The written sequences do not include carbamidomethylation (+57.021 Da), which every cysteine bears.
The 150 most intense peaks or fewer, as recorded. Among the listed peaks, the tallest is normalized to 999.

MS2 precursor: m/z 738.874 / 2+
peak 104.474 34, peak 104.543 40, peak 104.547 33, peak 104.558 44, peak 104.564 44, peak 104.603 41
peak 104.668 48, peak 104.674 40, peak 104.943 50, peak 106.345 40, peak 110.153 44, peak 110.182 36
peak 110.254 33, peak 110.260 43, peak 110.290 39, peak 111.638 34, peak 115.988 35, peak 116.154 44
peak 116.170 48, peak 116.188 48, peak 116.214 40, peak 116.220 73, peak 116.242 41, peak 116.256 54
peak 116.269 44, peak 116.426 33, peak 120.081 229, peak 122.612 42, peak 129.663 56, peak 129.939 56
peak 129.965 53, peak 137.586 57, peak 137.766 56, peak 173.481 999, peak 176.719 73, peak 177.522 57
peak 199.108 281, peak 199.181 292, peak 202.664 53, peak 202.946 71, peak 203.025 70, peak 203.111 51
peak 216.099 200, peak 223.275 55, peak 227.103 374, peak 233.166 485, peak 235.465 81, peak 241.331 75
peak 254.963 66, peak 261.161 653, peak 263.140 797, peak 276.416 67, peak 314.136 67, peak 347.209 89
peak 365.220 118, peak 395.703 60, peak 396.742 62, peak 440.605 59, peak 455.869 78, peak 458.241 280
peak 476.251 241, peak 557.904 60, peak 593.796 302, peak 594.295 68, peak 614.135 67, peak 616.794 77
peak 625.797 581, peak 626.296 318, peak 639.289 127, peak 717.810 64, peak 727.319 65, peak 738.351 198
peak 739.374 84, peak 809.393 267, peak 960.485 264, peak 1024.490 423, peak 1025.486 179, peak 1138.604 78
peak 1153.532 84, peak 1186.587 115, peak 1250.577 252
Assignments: 639.289 -> y5, 809.393 -> y7 +AV, 1024.490 -> y9 +SQ, 1153.532 -> y10 +E, 1250.577 -> y11 +P, 625.797 -> y11++, 960.485 -> y9-CH4SO, 1186.587 -> y11-CH4SO, 593.796 -> y11-CH4SO++, 616.794 -> y11-H2O++, 199.181 -> a2, 314.136 -> PES internal, 594.295 -> y11-CH4SO++ isotope, 626.296 -> y11++ isotope, 1025.486 -> y9 isotope
Leading candidate: LIPESQAVDMVM[Oxidation]K
Certainty: toss-up
Could also be: LIPESQAVDM[Oxidation]VMK - toss-up
Protein: Uncharacterized protein (DVU_0133, Q72FT0) | Protein positions: 166-178 | Taxon: Nitratidesulfovibrio vulgaris

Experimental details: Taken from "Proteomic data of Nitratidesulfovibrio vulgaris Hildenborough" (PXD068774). In terms of species, the sample is from Nitratidesulfovibrio vulgaris str. Hildenborough. Sample conditions: strain: Hildenborough DSM 644; material: whole cell pellet; treatment: no sulfamethoxazole; dose: 0 µM; medium: hydrogen, acetate, sulfate; time: day 31, late stationary phase; extract: tryptic digest of crude extract. Digestion protease: trypsin. Instrument: Orbitrap Fusion, HCD.